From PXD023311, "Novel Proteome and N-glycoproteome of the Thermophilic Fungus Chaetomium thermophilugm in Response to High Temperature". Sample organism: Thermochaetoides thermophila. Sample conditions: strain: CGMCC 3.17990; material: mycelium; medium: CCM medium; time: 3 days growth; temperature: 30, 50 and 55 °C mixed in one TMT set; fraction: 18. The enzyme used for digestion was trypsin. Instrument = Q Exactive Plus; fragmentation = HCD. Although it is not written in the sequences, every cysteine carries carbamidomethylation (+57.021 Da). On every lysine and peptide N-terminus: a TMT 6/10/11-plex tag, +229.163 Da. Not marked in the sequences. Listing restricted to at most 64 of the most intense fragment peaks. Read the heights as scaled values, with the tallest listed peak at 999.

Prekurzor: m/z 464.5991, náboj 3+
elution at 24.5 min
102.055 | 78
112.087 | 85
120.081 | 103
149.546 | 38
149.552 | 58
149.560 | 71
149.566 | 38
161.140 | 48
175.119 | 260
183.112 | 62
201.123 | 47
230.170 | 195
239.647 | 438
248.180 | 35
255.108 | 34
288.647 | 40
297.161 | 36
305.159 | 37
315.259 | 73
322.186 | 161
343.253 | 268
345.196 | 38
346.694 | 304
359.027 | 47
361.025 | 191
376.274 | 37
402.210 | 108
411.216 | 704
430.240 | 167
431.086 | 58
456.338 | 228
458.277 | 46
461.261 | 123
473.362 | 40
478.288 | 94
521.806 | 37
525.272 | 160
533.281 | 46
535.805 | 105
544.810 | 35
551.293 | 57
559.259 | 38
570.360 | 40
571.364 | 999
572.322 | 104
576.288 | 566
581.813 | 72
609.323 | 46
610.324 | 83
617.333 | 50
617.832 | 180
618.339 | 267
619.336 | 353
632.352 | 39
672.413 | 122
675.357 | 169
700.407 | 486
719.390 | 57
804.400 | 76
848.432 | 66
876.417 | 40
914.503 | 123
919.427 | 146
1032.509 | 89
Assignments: 175.119 y1 +R, 322.186 y2 +F, 478.288 y3 +R, 239.647 y3²⁺, 297.161 y4²⁺ +D, 346.694 y5²⁺ +V, 411.216 y6²⁺ +E, 525.272 y8²⁺ +LD, 343.253 b1 +L, 456.338 b2 +L, 571.364 b3 +D, 700.407 b4 +E, 914.503 b6 +VD, 535.805 b7²⁺ +R, 305.159 y2-NH3, 461.261 y3-NH3, 576.288 y4-NH3, 288.647 y4-NH3²⁺, 675.357 y5-NH3, 804.400 y6-NH3, 402.210 y6-H2O²⁺, 919.427 y7-NH3, 1032.509 y8-NH3, 315.259 a1, 672.413 a4, 102.055 imm(E), 112.087 imm(R-NH3), 120.081 imm(F), 230.170 tag ion
Putative peptide: LLDEVDRFR
Match probability: 99%
Mods: only the fixed ones
Formula: C59[13C]4H103N16[15N]O18
Bonds covered: 8 of 8
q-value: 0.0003
Protein: ethanolamine kinase (CTHT_0009900, G0S0G1)
Measured neutral mass: 1390.775 Da